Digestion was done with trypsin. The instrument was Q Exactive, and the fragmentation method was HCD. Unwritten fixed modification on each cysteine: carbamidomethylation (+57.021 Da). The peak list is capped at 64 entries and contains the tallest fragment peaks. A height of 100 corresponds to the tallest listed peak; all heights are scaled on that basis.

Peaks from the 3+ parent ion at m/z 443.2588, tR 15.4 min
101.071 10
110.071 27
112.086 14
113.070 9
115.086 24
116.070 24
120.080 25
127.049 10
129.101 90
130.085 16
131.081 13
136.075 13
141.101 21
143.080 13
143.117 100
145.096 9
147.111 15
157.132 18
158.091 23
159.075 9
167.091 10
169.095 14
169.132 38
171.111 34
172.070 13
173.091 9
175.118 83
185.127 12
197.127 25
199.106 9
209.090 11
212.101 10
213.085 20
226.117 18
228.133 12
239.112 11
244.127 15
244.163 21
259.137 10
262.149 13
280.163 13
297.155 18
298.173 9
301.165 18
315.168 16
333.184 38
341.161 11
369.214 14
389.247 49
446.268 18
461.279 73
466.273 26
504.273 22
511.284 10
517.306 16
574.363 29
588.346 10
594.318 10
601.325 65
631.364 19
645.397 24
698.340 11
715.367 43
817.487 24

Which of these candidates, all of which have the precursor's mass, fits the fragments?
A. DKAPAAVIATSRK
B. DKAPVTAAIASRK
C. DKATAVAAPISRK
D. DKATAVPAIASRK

Best fit: B
Matched fragment ions of the b and y series: 3 for A, 8 for B, 3 for C and 6 for D.

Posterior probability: 99%
Identified fragments: 147.11 y1+; 461.28 y4+; 574.36 y5+; 645.40 y6+; 817.49 y8+; 244.13 b2+; 315.17 b3+; 511.28 b5+; 129.10 y1-H2O+; 130.09 y1-NH3+; 226.12 b2-H2O+; 297.16 b3-H2O+; 594.32 b6-H2O+; 333.18 b7-H2O++; 504.27 b11-H2O++; 280.16 internal PVT-H2O; 298.17 internal PVT; 112.09 Imm-R-NH3